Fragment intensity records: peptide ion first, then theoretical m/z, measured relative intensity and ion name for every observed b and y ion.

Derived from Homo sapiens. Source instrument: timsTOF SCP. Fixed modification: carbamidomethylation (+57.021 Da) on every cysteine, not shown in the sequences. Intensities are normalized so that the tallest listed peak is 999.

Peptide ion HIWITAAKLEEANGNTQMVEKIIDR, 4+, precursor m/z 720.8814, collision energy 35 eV
[251.150, 592] = b2
[290.146, 654] = y2
[326.184, 777] = b5 2+
[387.229, 839] = y6 2+
[403.230, 999] = y3
[436.764, 752] = y7 2+
[437.230, 913] = b3
[516.314, 358] = y4
[517.811, 592] = b9 2+
[550.314, 432] = b4
[566.313, 679] = y9 2+
[582.332, 530] = b10 2+
[616.837, 629] = y10 2+
[644.409, 728] = y5
[646.854, 506] = b11 2+
[651.361, 765] = b5
[682.372, 308] = b12 2+
[702.369, 703] = y12 2+
[722.398, 629] = b6
[773.452, 876] = y6
[793.436, 222] = b7
[824.926, 370] = b15 2+
[859.431, 518] = y15 2+
[872.520, 801] = y7
[980.494, 740] = y17 2+
[1003.560, 691] = y8

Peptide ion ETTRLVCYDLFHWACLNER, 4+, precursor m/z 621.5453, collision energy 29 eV
[418.204, 484] = y3
[531.289, 272] = y4
[543.251, 676] = y8 2+
[601.330, 999] = b5
[691.319, 394] = y5
[700.399, 303] = b6
[730.841, 676] = y11 2+
[762.356, 414] = y6
[812.372, 535] = y12 2+
[948.436, 91] = y7

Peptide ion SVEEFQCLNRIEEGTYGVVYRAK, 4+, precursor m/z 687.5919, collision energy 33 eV
[269.161, 452] = y4 2+
[316.150, 320] = b3
[318.695, 616] = y5 2+
[374.251, 534] = y3
[396.740, 471] = y7 2+
[445.193, 465] = b4
[478.272, 352] = y8 2+
[528.795, 584] = y9 2+
[537.314, 540] = y4
[557.306, 534] = y10 2+
[592.261, 163] = b5
[632.293, 189] = b10 2+
[636.383, 584] = y5
[688.835, 295] = b11 2+
[735.451, 270] = y6
[792.473, 999] = y7
[846.388, 339] = b14 2+
[877.963, 565] = y15 2+
[934.505, 352] = y16 2+
[955.536, 276] = y8
[993.435, 333] = b8
[1014.520, 226] = y17 2+
[1056.584, 622] = y9
[1078.549, 572] = y18 2+

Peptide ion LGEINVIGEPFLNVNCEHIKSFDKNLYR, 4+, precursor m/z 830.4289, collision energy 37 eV
[300.155, 437] = b3
[338.182, 423] = y2
[413.239, 500] = b4
[451.266, 305] = y3
[478.253, 659] = y7 2+
[527.282, 479] = b5
[565.309, 361] = y4
[585.817, 305] = y9 2+
[626.351, 666] = b6
[642.359, 652] = y10 2+
[693.404, 833] = y5
[710.888, 389] = y11 2+
[739.435, 416] = b7
[775.410, 555] = y12 2+
[796.456, 132] = b8
[808.431, 305] = y6
[855.425, 520] = y13 2+
[912.446, 250] = y14 2+
[925.499, 423] = b9
[955.500, 305] = y7
[961.981, 541] = y15 2+
[1018.499, 368] = b18 2+
[1019.002, 999] = y16 2+
[1022.552, 215] = b10
[1075.544, 583] = y17 2+
[1169.620, 208] = b11
[1170.627, 555] = y9
[1197.605, 409] = y19 2+
[1283.711, 187] = y10
[1420.770, 347] = y11